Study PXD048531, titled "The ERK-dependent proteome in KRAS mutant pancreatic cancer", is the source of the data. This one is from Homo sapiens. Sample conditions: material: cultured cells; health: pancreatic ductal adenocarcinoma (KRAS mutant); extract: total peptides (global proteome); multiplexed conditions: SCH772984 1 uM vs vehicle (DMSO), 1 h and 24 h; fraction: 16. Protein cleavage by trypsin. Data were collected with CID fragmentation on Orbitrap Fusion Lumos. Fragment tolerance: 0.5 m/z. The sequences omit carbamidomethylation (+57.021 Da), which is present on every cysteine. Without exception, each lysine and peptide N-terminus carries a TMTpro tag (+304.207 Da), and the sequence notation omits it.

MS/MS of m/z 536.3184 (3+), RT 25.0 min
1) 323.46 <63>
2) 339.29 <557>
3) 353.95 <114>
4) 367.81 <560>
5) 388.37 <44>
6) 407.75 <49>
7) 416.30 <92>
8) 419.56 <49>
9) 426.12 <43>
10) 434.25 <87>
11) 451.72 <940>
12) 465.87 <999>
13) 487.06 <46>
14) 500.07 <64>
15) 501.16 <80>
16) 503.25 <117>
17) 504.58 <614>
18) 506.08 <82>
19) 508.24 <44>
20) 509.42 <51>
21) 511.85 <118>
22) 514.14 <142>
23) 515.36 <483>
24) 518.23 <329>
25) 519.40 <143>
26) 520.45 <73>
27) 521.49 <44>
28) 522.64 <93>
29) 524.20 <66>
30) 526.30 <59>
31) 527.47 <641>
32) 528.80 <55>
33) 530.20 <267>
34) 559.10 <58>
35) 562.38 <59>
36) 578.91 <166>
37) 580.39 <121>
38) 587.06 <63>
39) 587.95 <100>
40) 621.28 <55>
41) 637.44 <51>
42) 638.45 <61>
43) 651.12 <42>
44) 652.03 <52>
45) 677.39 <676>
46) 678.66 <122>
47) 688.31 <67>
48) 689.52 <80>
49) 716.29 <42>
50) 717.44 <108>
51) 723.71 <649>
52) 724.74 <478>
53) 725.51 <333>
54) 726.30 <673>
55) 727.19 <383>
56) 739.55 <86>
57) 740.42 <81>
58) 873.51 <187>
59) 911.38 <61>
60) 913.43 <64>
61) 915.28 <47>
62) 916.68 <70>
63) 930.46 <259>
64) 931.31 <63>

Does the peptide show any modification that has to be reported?
No modifications to list.

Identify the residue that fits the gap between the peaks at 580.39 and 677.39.
The gap comes to 97.00. The residue that fits is proline (P), residue mass 97.05.

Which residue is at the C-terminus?
The residue is lysine (K).

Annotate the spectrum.
580.39 y2
677.39 y3
339.29 y3++
873.51 y5
518.23 b2
367.81 b4++
416.30 b5++
930.46 b6
465.87 b6++
514.14 b7++
578.91 b8++
434.25 y1-NH3
562.38 y2-H2O
519.40 b2 13C
931.31 b6 13C

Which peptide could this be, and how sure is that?
1. RGSEPVPEK, almost certain

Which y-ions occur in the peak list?
y2, y3 and y5.

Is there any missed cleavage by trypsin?
n = 1; after R1.